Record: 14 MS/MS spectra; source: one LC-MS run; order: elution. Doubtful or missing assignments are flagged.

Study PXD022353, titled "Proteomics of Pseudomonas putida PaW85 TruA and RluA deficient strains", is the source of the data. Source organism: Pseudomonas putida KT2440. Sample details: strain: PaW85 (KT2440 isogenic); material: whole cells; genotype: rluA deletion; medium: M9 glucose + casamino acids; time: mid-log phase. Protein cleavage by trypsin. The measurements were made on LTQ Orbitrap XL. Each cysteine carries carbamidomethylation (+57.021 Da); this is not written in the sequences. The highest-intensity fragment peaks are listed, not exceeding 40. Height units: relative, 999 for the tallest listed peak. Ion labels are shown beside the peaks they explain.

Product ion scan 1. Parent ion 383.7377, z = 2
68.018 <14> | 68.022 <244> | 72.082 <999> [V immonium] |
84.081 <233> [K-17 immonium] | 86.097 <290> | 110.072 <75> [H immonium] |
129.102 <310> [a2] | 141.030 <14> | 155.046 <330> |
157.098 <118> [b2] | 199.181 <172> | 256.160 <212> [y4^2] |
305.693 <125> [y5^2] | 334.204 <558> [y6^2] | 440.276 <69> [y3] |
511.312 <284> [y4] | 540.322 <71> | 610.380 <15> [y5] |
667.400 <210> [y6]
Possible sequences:
- VGVAHRK: high
Explained intensity: 74%

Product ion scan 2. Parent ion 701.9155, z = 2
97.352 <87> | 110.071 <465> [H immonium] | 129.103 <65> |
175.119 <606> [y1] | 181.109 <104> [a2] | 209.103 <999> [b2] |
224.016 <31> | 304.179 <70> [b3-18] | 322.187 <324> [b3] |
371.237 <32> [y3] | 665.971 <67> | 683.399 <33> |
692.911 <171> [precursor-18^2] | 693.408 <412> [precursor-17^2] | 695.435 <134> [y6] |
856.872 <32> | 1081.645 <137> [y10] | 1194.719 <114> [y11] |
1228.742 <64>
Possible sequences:
- HAISTVVPARPVR: fairly high
Explained intensity: 90%

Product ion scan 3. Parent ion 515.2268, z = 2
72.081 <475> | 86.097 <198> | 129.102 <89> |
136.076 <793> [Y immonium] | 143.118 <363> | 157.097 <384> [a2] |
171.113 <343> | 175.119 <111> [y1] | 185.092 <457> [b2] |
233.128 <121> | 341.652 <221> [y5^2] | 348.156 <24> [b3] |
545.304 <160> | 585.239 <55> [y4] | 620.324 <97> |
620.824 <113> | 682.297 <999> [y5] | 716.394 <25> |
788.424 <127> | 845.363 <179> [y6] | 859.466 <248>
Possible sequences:
- SPYPSCYR: high
Explained intensity: 58%

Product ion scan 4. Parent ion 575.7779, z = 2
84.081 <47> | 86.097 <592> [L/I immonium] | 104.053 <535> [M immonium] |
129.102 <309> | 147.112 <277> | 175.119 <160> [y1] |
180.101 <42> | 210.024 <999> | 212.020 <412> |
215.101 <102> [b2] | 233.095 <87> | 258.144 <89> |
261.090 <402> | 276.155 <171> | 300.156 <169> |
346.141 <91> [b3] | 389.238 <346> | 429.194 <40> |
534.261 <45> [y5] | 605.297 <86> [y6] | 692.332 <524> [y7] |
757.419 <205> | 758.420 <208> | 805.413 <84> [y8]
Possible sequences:
- VDMLSASSANR: high
Explained intensity: 37%

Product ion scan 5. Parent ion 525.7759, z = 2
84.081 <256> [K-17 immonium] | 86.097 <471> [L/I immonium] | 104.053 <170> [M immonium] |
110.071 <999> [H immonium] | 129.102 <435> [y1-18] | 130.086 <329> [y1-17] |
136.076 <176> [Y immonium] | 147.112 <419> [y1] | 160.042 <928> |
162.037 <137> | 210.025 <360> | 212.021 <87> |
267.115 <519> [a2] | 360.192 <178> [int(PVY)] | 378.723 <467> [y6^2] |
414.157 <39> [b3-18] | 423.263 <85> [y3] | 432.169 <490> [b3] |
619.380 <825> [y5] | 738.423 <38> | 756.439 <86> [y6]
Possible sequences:
- MYHPVYLK: high
Explained intensity: 79%

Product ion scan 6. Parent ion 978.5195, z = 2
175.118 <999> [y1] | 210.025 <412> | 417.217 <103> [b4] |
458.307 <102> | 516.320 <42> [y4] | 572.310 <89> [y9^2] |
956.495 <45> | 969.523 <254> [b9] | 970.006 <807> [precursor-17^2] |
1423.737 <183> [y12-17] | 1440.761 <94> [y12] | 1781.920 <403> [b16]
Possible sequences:
- MTIAVPAERVENEVNKR: fairly high
Explained intensity: 84%

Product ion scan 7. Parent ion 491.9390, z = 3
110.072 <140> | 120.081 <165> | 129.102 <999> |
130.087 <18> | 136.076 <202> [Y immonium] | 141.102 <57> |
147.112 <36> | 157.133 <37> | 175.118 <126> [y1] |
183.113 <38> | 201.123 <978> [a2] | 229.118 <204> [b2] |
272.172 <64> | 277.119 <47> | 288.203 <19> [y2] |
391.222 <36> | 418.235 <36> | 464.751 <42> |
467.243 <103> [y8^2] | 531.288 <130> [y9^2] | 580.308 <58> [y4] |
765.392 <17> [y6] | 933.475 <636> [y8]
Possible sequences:
- DLALKPAGQYELR: high
Explained intensity: 59%

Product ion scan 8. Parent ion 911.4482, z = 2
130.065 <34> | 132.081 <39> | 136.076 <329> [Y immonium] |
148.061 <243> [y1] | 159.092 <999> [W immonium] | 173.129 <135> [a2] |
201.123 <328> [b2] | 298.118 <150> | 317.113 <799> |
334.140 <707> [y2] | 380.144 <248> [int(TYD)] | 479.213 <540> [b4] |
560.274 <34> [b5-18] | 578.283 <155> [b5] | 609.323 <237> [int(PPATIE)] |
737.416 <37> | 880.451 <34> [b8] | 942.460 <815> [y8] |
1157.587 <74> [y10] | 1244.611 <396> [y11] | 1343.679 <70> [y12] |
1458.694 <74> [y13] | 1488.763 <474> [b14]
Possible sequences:
- VTYDVSSKPPATIEWE: high
Explained intensity: 85%

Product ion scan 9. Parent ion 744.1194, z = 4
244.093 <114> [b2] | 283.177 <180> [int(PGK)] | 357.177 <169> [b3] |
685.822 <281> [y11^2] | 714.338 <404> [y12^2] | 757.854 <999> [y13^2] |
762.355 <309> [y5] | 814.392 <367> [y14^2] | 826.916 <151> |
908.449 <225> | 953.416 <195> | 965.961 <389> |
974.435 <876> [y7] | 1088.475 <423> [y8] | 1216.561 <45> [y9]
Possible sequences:
- QDLVYEKEDLLISGPGKNPDYNFYR: fairly high
Explained intensity: 81%

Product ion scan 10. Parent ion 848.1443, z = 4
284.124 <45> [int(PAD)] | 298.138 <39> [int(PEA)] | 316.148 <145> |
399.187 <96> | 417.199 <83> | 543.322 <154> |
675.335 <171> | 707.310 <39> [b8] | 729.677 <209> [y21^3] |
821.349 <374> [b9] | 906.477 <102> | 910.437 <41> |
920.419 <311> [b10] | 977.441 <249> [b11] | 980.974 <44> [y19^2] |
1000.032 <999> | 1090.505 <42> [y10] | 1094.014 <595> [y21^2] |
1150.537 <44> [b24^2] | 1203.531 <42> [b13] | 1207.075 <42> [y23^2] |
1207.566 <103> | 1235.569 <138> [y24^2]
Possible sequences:
- THGAGPADNVGPEPEAAGLEMQGLGWHNTFGSGK: low

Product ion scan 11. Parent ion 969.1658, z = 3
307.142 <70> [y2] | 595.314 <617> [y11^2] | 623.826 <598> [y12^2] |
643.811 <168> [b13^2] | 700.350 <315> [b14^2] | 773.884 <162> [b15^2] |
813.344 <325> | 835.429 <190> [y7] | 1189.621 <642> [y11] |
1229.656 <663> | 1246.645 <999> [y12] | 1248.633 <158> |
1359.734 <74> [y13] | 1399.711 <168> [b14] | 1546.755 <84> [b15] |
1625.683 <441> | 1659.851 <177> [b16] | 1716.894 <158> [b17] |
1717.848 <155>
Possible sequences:
- AGLSDPNRPSGSFLFLGPTGVGKTELCK: fairly high
Explained intensity: 72%

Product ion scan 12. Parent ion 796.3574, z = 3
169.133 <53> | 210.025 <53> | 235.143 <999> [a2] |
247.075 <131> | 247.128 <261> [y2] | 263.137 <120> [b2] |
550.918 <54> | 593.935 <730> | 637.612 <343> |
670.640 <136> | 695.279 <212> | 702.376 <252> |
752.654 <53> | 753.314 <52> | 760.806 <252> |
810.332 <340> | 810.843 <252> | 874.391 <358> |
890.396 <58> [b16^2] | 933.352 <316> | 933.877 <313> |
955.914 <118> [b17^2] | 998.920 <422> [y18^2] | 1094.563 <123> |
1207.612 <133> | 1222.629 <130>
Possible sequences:
- YVKPSPSDHGGMAWHEMVMDL: fairly high
Explained intensity: 32%

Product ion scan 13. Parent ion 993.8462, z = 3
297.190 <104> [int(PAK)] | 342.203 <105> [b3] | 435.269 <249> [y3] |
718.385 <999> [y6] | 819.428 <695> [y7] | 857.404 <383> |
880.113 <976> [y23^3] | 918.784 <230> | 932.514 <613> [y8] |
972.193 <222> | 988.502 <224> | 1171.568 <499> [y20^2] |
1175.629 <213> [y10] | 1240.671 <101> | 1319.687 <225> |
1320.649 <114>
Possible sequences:
- ILDPAKTEVAFNSTWMDKLTPADFIR: fairly high
Explained intensity: 75%

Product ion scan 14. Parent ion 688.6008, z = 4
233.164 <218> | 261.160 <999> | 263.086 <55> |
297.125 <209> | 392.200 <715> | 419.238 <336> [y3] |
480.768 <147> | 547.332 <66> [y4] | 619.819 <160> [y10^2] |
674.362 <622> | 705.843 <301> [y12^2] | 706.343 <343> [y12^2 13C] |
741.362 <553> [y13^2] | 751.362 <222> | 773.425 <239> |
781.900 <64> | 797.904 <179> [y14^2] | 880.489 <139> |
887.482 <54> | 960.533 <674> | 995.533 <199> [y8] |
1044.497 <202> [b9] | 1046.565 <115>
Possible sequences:
- LLLEQASCELLAGDGWDAYVKPFR: fairly high
Explained intensity: 34%